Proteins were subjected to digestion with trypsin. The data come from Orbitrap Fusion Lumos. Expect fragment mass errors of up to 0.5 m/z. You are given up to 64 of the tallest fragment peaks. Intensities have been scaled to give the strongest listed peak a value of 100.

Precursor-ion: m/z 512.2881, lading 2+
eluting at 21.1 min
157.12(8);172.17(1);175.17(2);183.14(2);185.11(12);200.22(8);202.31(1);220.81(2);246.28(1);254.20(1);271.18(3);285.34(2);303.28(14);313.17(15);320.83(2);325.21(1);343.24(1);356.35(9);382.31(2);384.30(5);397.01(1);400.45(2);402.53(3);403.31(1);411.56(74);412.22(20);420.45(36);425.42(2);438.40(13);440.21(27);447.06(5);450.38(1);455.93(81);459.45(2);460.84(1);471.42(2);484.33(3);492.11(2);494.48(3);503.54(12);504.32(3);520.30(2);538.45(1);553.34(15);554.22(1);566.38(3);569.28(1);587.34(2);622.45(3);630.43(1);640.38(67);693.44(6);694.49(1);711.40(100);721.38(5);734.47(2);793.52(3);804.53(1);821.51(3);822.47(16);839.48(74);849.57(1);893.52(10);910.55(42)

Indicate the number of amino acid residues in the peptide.
A total of 10 residues.

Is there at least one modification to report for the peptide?
Negative.

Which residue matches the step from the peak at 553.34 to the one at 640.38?
The match is serine (S): gap 87.04, residue mass 87.03.

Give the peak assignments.
175.17 = y1 +R, 303.28 = y3 +GA, 440.21 = y4 +H, 553.34 = y5 +L, 640.38 = y6 +S, 320.83 = y6^2+, 711.40 = y7 +A, 839.48 = y8 +Q, 420.45 = y8^2+, 910.55 = y9 +A, 455.93 = y9^2+, 185.11 = b2 +IA, 313.17 = b3 +Q, 384.30 = b4 +A, 471.42 = b5 +S, 721.38 = b7 +LH, 622.45 = y6-18, 822.47 = y8-17, 893.52 = y9-17, 566.38 = b6-18, 157.12 = a2 or y1-18, 356.35 = y7^2+ or a4, 503.54 = p-18^2+, 554.22 = y5 isotope

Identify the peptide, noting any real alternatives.
* IAQASLHGAR: near certain, 99%

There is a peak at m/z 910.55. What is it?
For m/z 910.55, the assignment is y9: the last 9 residues (AQASLHGAR), charge 1+.

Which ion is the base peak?
Assignment for m/z 711.40: y7, i.e. the last 7 residues (ASLHGAR), charge 1+.

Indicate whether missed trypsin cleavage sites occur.
None were missed.

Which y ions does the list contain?
y1, y3, y4, y5, y6, y7, y8 and y9.